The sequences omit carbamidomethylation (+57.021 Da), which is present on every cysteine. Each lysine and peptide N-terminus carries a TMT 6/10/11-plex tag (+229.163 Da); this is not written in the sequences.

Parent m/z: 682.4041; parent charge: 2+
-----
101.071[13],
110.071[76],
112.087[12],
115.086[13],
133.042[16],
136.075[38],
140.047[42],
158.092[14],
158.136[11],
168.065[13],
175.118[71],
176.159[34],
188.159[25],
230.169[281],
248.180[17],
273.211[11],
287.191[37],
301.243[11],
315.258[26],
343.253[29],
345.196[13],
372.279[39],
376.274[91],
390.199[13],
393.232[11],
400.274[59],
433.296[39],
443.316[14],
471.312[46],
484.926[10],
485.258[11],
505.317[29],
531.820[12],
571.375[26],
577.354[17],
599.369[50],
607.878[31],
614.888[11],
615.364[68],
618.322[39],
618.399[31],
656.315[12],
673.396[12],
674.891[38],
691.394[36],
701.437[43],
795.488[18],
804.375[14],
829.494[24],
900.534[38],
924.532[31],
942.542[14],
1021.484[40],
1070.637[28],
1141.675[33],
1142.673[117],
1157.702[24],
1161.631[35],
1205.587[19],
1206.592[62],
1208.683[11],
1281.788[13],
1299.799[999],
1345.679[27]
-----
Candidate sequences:
1. GLAQM(+15.99)LEK (prob. 90%)
Formula: C54[13C]8H108N12[15N]2O17S
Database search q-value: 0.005
Measured neutral mass: 1362.794 Da
Peak labels:
376.274: y1
505.317: y2
618.399: y3
287.191: b1
400.274: b2
471.312: b3
599.369: b4
701.437: y4-CH4SO
829.494: y5-CH4SO
900.534: y6-CH4SO
795.488: b6-CH4SO
924.532: b7-CH4SO
372.279: a2
443.316: a3
571.375: a4
673.396: prec-H2O++
101.071: immonium Q
230.169: tag ion

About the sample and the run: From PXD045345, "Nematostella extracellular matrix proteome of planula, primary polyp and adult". Derived from Nematostella vectensis. Experimental condition: material: decellularized mesoglea (extracellular matrix). Digested with trypsin. Mass spectrometer used: Q Exactive.